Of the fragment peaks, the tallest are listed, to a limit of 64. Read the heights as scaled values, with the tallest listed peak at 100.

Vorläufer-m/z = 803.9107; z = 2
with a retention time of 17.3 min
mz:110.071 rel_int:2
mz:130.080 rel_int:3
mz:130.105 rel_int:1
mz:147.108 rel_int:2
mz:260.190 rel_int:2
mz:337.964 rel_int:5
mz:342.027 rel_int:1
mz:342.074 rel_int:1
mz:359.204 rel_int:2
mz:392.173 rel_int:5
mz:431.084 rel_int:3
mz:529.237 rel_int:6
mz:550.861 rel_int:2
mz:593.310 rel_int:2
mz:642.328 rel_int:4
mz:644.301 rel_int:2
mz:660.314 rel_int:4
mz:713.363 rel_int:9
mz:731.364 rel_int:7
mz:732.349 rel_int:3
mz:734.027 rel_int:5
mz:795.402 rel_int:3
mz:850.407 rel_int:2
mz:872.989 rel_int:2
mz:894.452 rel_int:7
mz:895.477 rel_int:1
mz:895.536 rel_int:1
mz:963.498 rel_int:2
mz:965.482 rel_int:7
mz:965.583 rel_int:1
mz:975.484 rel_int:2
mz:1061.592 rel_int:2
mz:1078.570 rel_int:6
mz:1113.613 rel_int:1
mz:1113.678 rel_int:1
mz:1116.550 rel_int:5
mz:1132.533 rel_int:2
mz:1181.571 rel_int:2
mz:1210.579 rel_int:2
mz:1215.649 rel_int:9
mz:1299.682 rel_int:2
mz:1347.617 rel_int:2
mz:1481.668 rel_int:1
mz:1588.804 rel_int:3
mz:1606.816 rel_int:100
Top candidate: (ac)-SYVHLAHLC(cam)SHIK (99%)
Elemental formula: C72H111N21O19S | Calculated monoisotopic mass: 1605.8086 Da | Bond coverage: 8 of 12
Peak assignments: y7 894.452, y8 965.482, y9 1078.570, y10 1215.649, b3 392.173, b4 529.237, b5 642.328, b6 713.363, b7 850.407, b8 963.498, b10 1210.579, b11 1347.617, precursor-NH3 2+ 795.402, imm H 110.071

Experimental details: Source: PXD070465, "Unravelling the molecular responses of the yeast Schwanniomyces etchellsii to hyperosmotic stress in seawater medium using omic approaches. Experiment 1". Experimental condition: organism: Schwanniomyces etchellsii; strain: CECT 11406; material: yeast cells. The digestion used trypsin. Instrument | TripleTOF 6600+.